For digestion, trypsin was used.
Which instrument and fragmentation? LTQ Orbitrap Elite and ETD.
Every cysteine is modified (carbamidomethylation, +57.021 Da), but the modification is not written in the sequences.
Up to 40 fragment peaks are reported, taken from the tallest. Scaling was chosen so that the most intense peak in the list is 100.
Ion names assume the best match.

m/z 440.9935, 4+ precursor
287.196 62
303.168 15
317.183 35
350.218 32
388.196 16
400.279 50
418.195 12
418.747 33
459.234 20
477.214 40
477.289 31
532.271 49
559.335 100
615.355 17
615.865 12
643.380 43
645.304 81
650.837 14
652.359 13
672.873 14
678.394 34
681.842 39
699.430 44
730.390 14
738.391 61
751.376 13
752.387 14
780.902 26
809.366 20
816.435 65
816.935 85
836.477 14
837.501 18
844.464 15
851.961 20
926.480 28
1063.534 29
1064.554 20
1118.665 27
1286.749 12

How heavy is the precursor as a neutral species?
1759.945 Da, found by subtracting 1.00728 from the m/z and multiplying the difference by 4.

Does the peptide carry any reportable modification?
None.

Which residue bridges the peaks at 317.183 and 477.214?
They sit 160.031 apart, and that matches cysteine (C) with carbamidomethylation (residue mass 160.031).

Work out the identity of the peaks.
| m/z | ion |
|---|---|
| 287.20 | z_2 +RK |
| 400.28 | z_3 +L |
| 699.43 | z_6 +TPT |
| 350.22 | z_6++ |
| 418.75 | z_7++ +H |
| 559.34 | z_10++ +LPA |
| 643.38 | z_12++ +AP |
| 780.90 | z_14++ +DC |
| 317.18 | c_3 +IAD |
| 477.21 | c_4 +C |
| 645.30 | c_6 +AP |
| 926.48 | c_9 +LPA |
| 1063.53 | c_10 +H |
| 532.27 | c_10++ |
| 681.84 | c_13++ +TPT |
| 738.39 | c_14++ +L |
| 816.44 | c_15++ +R |
| 837.50 | z_7+H |
| 1118.67 | z_10+H |
| 816.94 | c_15++ isotope |

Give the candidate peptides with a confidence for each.
- IADCAPLPAHTPTLRK (confident, 99%)

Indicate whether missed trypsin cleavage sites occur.
1 found, after R15.

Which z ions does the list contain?
z2, z3, z6, z7, z10, z12 and z14.

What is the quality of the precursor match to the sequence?
Computed m/z 440.9924, giving +2.6 ppm error.